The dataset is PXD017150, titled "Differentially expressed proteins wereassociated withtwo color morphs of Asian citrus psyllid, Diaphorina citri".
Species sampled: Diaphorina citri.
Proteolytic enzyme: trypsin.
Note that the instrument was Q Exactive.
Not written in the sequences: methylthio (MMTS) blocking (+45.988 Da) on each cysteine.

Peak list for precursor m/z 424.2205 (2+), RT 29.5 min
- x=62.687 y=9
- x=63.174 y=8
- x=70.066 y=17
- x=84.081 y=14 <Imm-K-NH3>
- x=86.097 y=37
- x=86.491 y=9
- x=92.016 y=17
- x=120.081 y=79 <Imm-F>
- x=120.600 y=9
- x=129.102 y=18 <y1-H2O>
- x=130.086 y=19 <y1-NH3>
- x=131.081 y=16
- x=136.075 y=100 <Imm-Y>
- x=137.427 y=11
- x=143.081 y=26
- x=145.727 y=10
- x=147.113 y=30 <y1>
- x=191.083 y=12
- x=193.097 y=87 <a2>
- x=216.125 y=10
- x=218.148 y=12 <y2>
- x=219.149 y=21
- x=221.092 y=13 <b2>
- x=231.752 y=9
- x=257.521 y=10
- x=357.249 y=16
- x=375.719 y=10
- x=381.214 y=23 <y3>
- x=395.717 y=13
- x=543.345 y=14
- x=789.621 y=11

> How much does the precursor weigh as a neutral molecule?
846.426 Da, calculated as (m/z − 1.00728) × 2.

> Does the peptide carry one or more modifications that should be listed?
No modification to report.

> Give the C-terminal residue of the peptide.
Lysine (K)

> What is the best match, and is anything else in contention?
GYFVYAK
Match probability: 0.98

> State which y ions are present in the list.
y1, y2 and y3.